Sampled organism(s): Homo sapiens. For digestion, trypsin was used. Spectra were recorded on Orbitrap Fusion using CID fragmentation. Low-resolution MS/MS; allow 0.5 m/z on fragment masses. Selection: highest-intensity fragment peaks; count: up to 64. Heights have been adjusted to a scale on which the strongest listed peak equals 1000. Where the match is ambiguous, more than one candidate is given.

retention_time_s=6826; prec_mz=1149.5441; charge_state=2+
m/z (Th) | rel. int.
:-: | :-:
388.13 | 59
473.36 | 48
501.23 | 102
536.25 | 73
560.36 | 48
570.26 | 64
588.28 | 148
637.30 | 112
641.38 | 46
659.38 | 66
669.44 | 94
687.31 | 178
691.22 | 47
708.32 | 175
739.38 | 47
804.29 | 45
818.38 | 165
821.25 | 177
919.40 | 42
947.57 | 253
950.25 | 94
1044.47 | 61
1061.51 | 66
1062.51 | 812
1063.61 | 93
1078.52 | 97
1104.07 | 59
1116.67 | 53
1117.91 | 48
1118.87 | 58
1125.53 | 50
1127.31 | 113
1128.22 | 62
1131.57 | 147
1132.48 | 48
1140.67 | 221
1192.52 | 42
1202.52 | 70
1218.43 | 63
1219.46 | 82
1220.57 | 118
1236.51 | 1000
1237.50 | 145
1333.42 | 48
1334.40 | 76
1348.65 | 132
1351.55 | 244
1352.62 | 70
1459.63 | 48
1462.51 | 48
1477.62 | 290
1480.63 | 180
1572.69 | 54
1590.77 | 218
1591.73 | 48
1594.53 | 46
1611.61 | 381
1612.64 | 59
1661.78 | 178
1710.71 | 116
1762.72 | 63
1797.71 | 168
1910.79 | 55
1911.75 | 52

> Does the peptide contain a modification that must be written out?
Yes. Reportable: a TMT 6/10/11-plex tag on the N-terminus and carbamidomethylation on C16.

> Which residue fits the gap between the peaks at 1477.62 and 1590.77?
Measured gap 113.15 versus residue mass 113.08: a match to leucine or isoleucine (L/I).

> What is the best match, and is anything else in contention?
(+229.16)-GTLSVMEDSAQEIATC(+57.02)NSR (99%)

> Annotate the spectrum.
b2 (388.13), a3 (473.36), b3 (501.23), y4 (536.25), a4 (560.36), b4-H2O (570.26), b4 (588.28), y5 (637.30), a5 (659.38), b5-H2O (669.44), b5 (687.31), y6-NH3 (691.22), y6 (708.32), y7-NH3 (804.29), b6 (818.38), y7 (821.25), a7 (919.40), b7 (947.57), y8 (950.25), b8-H2O (1044.47), y9-NH3 (1061.51), b8 (1062.51), b8 M+1 (1063.61), y9 (1078.52), b9-H2O or y10-H2O (1131.57), precursor-H2O²⁺ (1140.67), a10 (1192.52), b10-H2O (1202.52), y11-H2O (1218.43), y11-NH3 (1219.46), b10 (1220.57), y11 (1236.51), y11 M+1 (1237.50), b11 (1348.65), y12 (1351.55), y12 M+1 (1352.62), b12-H2O (1459.63), y13-H2O (1462.51), b12 (1477.62), y13 (1480.63), b13-H2O (1572.69), b13 (1590.77), b13 M+1 (1591.73), y14-NH3 (1594.53), y14 (1611.61), y14 M+1 (1612.64), b14 (1661.78), y15 (1710.71), b15 (1762.72), y16 (1797.71), y17 (1910.79), y17 M+1 (1911.75)

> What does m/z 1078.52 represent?
You are looking at y9 at m/z 1078.52, which corresponds to the last 9 residues (QEIATCNSR), charge 1+.